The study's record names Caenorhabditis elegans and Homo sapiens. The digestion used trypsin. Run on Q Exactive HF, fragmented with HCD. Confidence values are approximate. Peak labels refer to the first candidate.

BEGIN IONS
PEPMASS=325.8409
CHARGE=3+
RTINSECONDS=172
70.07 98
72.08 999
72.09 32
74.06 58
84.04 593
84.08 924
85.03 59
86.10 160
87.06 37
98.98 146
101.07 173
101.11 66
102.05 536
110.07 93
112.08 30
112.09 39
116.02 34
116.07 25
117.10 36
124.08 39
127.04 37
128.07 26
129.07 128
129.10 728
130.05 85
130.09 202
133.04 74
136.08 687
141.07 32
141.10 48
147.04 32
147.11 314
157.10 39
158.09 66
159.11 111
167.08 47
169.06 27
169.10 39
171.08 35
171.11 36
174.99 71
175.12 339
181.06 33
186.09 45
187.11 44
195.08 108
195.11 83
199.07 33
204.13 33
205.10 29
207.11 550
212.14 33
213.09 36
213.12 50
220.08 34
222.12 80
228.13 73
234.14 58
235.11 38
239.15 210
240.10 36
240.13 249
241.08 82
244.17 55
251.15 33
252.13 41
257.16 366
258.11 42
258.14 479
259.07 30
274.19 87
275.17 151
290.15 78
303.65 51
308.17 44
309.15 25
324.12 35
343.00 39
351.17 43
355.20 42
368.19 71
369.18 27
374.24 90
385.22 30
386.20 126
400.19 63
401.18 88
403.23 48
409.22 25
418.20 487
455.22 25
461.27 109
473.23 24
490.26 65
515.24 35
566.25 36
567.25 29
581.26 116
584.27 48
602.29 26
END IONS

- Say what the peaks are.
  147.11 (y1 +K); 74.06 (y1 2+); 275.17 (y2 +Q); 374.24 (y3 +V); 461.27 (y4 +S); 257.16 (b2 +KQ); 386.20 (b3 +E); 515.24 (b4 +E); 129.10 (y1-H2O); 130.09 (y1-NH3); 258.14 (y2-NH3); 239.15 (b2-H2O); 240.13 (b2-NH3); 368.19 (b3-H2O); 369.18 (b3-NH3); 584.27 (b5-H2O); 101.11 (a1); 72.08 (V immonium); 84.04 (E-H2O immonium); 84.08 (K-NH3 immonium); 101.07 (Q immonium); 102.05 (E immonium)

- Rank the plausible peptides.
    KQEESVQK (prob. 0.99)

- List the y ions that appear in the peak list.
  y1, y2, y3 and y4.